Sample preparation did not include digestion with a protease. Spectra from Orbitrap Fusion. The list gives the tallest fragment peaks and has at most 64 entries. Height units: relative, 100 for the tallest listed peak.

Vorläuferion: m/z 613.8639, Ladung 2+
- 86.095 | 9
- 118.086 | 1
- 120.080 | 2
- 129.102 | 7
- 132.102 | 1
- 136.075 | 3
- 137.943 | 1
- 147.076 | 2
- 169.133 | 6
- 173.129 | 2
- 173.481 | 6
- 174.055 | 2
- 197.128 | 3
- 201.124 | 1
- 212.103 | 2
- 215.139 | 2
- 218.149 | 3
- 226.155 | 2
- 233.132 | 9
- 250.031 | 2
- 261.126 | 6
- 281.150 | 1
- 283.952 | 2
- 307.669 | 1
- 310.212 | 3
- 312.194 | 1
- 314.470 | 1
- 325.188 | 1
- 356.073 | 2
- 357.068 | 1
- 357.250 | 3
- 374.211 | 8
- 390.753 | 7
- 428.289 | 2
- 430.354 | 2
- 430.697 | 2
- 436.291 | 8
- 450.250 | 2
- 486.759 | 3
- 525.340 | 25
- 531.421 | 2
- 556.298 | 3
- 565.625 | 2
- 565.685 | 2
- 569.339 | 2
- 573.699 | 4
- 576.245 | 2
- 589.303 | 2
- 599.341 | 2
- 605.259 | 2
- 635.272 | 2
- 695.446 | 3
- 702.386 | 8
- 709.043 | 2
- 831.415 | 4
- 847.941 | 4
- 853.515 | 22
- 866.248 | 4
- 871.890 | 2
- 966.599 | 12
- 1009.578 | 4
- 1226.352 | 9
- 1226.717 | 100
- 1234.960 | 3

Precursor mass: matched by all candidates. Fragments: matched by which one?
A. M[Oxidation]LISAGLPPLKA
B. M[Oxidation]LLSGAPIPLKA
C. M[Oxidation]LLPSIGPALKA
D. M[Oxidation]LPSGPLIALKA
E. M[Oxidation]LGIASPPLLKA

A, namely M[Oxidation]LISAGLPPLKA. Matches (b and y ions) = 12 for A, 9 for B, 7 for C, 5 for D and 6 for E.

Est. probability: 99%
Peak assignments:
86.095,Imm-L/I
197.128,b2-CH4SO+
201.124,y2-NH3+
218.149,y2+
233.132,a2+
261.126,b2+
310.212,b3-CH4SO+
374.211,b3+
428.289,y4+
436.291,internal PPLK
525.340,y5+
569.339,b11++
589.303,b6+
695.446,y7+
702.386,b7+
853.515,y9+
966.599,y10+
1009.578,b10+
1226.717,p+